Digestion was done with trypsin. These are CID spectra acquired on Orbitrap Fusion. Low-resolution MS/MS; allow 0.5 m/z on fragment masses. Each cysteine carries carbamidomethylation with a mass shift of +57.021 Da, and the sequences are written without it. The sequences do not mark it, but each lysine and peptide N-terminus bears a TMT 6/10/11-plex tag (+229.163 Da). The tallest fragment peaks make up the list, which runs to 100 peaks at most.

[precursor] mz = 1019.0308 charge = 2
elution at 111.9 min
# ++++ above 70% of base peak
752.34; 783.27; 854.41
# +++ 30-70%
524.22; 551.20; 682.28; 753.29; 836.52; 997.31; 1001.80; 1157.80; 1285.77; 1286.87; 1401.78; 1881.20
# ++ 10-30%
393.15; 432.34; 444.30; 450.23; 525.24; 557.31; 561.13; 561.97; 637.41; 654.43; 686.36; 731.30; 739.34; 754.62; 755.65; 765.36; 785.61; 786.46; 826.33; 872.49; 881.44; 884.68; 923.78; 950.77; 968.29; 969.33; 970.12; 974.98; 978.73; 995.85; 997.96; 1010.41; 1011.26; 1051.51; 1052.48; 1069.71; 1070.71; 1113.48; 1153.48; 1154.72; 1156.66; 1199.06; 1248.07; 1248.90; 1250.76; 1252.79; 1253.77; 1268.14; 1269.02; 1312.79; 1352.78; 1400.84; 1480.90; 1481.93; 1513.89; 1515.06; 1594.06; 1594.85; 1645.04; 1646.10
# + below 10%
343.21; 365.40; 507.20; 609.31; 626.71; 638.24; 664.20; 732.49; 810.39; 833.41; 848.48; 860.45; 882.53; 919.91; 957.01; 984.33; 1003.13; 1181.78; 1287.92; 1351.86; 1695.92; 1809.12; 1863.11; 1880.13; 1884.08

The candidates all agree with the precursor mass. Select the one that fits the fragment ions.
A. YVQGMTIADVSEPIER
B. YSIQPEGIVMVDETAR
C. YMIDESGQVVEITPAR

Answer: C, YMIDESGQVVEITPAR. In terms of matched b and y ions, the counts are 3 for A, 3 for B and 25 for C.

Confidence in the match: very strong
Peaks accounted for: 343.21 is y3, 393.15 is b1, 444.30 is y4, 524.22 is b2, 557.31 is y5, 609.31 is a3, 637.41 is b3, 638.24 is b3 isotope, 686.36 is y6, 752.34 is b4, 753.29 is b4 isotope, 881.44 is b5, 882.53 is b5 isotope, 968.29 is b6, 1069.71 is y10, 1070.71 is y10 isotope, 1153.48 is b8, 1156.66 is y11, 1285.77 is y12, 1513.89 is y14